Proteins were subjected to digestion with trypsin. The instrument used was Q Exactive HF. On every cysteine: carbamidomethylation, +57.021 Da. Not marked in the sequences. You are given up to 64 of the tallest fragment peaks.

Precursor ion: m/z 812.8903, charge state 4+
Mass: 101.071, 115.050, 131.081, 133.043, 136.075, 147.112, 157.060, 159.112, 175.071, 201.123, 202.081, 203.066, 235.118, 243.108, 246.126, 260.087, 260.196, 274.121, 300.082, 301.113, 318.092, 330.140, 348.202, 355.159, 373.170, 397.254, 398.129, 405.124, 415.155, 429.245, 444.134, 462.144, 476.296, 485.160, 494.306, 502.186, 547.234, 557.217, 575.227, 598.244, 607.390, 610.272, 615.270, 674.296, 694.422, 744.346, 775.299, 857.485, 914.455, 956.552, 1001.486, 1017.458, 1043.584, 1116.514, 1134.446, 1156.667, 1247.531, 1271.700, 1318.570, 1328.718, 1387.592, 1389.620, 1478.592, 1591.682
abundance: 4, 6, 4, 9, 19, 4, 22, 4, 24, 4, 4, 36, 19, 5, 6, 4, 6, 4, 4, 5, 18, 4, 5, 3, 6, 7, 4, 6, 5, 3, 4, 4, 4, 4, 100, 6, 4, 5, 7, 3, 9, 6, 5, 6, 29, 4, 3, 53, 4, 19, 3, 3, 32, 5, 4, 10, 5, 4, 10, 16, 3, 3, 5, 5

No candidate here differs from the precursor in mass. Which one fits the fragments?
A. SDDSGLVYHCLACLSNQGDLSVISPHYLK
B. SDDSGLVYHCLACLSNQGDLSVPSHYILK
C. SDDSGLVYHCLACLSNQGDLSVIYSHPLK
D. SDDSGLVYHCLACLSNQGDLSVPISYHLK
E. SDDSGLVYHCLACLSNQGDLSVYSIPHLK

E, namely SDDSGLVYHCLACLSNQGDLSVYSIPHLK.

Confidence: firm
Peak identities:
  147.112 y1
  260.196 y2
  397.254 y3
  494.306 y4
  607.390 y5
  694.422 y6
  857.485 y7
  429.245 y7^2+
  956.552 y8
  1043.584 y9
  1156.667 y10
  1271.700 y11
  1328.718 y12
  203.066 b2
  318.092 b3
  405.124 b4
  462.144 b5
  575.227 b6
  674.296 b7
  1134.446 b10
  1247.531 b11
  1318.570 b12
  1478.592 b13
  1591.682 b14
  476.296 y4-18
  300.082 b3-18
  444.134 b5-18
  557.217 b6-18
  615.270 b11-18^2+
  175.071 a2
  547.234 a6
  201.123 int. LS
  202.081 int. SN
  235.118 int. PH
  243.108 int. NQ
  246.126 int. CL-28
  260.087 int. DSG
  274.121 int. CL
  301.113 int. QGD
  330.140 int. SNQ
  348.202 int. IPH
  373.170 int. DSGL
  415.155 int. NQGD
  101.071 imm Q
  133.043 imm C(cam)
  136.075 imm Y